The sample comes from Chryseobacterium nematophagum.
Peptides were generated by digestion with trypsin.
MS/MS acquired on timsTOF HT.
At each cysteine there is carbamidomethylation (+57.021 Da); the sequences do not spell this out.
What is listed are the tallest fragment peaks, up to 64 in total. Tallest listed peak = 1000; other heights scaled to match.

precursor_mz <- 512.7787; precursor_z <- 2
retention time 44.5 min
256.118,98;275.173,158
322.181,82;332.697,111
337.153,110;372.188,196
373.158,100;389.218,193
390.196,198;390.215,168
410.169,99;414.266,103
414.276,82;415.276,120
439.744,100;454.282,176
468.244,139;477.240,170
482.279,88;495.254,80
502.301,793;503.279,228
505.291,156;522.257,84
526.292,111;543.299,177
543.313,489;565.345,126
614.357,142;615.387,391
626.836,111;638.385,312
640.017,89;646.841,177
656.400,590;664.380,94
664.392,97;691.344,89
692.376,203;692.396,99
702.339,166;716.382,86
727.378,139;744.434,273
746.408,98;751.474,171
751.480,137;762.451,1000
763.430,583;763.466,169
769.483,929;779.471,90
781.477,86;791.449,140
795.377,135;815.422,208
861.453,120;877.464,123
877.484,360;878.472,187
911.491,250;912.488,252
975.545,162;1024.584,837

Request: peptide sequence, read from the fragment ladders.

In neutral form, the 2+ precursor at m/z 512.7787 has a mass of 1023.543 Da.

y-ion ladder, read starting at the C-terminus, from H2O plus a proton (19.018):
y2 275.173: +256.155 = a gap, perhaps K + Q
y3 389.218: +114.045 = N
y4 502.301: +113.083 = L/I
y5 615.387: +113.086 = L/I
y6 762.451: +147.064 = F
y7 877.484: +115.033 = a gap consistent with D
From the end of the y ladder to the whole peptide (MH+): 147.07 = F

Together the steps give F<115.033>FLLN<256.155>, with each open stretch written as its mass. Each L may be isoleucine.

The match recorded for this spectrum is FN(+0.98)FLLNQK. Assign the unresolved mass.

Gap 115.033 -> N(+0.98) (115.027)
Gap 256.155 -> QK (256.154)
Peptide mass: 1023.539 Da (calculated).

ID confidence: 99%
What each peak is: 762.451: y6 | 502.301: y4 | 615.387: y5 | 877.484: y7 | 372.188: y3-NH3 | 389.218: y3 | 275.173: y2 | 410.169: b3